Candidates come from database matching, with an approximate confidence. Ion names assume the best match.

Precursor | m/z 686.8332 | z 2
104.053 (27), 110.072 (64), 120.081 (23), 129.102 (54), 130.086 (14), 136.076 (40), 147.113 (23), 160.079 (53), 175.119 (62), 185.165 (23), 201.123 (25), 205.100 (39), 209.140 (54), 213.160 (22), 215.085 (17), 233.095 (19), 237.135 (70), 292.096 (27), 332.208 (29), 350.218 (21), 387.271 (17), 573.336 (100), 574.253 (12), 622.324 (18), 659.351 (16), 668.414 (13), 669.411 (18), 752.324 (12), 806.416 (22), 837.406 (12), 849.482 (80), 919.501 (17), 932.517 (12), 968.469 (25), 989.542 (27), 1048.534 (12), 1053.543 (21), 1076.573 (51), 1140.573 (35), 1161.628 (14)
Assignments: 573.34 -> y5 | 849.48 -> y7 | 175.12 -> y1 | 1076.57 -> y10-CH4SO | 136.08 -> Y immonium | 205.10 -> a2 | 1140.57 -> y10 | 292.10 -> internal SGM[Oxidation] | 989.54 -> y9-CH4SO | 104.05 -> M immonium | 1053.54 -> y9 | 233.10 -> b2 | 215.09 -> b2-H2O | 387.27 -> y3 | 668.41 -> y6-H2O | 932.52 -> y8-CH4SO
Plausible peptides:
1. MTSGM[Oxidation]YLGEIVR, probability 99%
Mods: oxidation on M5 | Chemical formula: C58H97N15O19S2 | Monoisotopic mass: 1371.6527 Da | Intensity explained: 47% | Source protein: Hexokinase HKDC1 (Hkdc1, Q91W97) | Residues: 741-752 | Protein's organism: Mus musculus | Precursor neutral mass: 1371.652 Da | Order taken from the database: M1-T2, G4-M5, Y6-L7, G8-E9, I10-V11

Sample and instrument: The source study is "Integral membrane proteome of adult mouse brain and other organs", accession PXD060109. Source species: Mus musculus. Recorded for this sample: genotype: wild type; material: intestine; extract: integral membrane fraction (carbonate-extracted); time: adult. Peptides were generated by digestion with trypsin.